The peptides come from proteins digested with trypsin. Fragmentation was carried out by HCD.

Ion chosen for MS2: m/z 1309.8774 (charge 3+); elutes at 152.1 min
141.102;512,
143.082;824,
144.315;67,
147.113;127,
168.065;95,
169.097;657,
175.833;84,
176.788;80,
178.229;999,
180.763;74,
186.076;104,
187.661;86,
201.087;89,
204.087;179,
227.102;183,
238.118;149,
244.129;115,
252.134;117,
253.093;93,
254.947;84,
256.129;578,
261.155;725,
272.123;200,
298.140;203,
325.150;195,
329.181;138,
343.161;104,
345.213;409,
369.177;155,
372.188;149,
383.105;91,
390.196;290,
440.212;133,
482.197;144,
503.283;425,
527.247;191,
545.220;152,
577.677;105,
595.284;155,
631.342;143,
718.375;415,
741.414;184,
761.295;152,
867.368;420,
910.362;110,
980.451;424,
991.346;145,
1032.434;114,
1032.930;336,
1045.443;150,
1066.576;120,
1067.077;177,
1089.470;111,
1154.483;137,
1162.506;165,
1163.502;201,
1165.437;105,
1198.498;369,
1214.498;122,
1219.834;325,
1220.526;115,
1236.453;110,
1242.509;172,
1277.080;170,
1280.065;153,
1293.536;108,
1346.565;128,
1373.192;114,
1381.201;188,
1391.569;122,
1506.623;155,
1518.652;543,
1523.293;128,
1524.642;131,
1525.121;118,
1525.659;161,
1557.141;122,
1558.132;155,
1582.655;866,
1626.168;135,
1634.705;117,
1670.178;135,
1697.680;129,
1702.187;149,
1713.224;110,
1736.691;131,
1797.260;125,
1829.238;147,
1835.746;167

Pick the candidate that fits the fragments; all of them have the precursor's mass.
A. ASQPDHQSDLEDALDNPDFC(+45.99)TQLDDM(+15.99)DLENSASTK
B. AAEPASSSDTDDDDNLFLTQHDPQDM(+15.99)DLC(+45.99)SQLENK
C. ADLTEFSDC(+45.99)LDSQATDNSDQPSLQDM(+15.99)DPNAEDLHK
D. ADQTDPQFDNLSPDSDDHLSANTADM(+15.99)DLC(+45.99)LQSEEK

Answer B: AAEPASSSDTDDDDNLFLTQHDPQDM(+15.99)DLC(+45.99)SQLENK. Matching the b and y ions to the spectrum gives 2 for A, 18 for B, 4 for C and 1 for D.

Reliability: confident
Fragment annotation: y1 at 147.11, y2 at 261.16, y3 at 390.20, y4 at 503.28, y5 at 631.34, y6 at 718.38, y7 at 867.37, y8 at 980.45, y10 at 1242.51, y13 at 1582.66, y14 at 1697.68, y17++ at 1032.43, y19++ at 1162.51, b2 at 143.08, b3 at 272.12, b4 at 369.18, b5 at 440.21, b6 at 527.25, y3-H2O at 372.19, y11-CH4SO at 1293.54, y13-CH4SO at 1518.65, a3 at 244.13, internal PAS-H2O at 238.12, internal PAS at 256.13, internal AEP at 298.14, internal SQL at 329.18, internal DNL at 343.16, internal TQHD at 482.20, internal PASSSD at 545.22